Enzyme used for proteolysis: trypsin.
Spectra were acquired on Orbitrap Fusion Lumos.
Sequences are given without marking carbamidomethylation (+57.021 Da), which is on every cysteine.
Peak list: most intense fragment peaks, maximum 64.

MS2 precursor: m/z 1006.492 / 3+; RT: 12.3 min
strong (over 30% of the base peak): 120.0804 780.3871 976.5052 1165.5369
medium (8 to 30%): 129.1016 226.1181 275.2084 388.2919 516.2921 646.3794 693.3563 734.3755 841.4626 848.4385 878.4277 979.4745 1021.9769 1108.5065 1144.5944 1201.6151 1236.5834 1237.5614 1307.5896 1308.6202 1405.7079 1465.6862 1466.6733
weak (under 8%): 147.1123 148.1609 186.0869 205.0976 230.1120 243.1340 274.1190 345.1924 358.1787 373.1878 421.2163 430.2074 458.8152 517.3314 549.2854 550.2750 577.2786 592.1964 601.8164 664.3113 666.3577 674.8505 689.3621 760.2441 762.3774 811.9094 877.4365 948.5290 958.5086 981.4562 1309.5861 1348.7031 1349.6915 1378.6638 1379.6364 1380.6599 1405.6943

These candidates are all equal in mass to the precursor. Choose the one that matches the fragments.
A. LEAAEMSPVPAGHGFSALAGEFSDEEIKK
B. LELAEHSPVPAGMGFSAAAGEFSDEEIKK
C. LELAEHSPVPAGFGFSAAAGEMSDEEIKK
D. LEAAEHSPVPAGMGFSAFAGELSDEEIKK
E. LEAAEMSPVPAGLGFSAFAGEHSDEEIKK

Best fit: C
A count of matched b and y ions gives 8 for A, 13 for B, 23 for C, 8 for D and 7 for E.

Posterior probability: 99%
Peaks accounted for: 120.0804 = F immonium | 129.1016 = y1-H2O | 147.1123 = y1 | 205.0976 = GF internal | 226.1181 = PAG internal | 230.1120 = SAA internal | 243.1340 = b2 | 275.2084 = y2 | 373.1878 = PAGF internal | 388.2919 = y3 | 421.2163 = HSPV internal | 430.2074 = PAGFG internal | 517.3314 = y4 | 577.2786 = PAGFGF internal | 646.3794 = y5 | 674.8505 = b13²⁺ | 693.3563 = b6 | 762.3774 = b7-H2O | 780.3871 = b7 | 848.4385 = y7 | 877.4365 = b8 | 958.5086 = b9-H2O | 976.5052 = b9 | 979.4745 = y8 | 1108.5065 = y9 | 1144.5944 = b11 | 1165.5369 = y10 | 1201.6151 = b12 | 1236.5834 = y11 | 1307.5896 = y12 | 1348.7031 = b13 | 1378.6638 = y13 | 1379.6364 = y27-NH3²⁺ | 1405.7079 = b14 | 1465.6862 = y14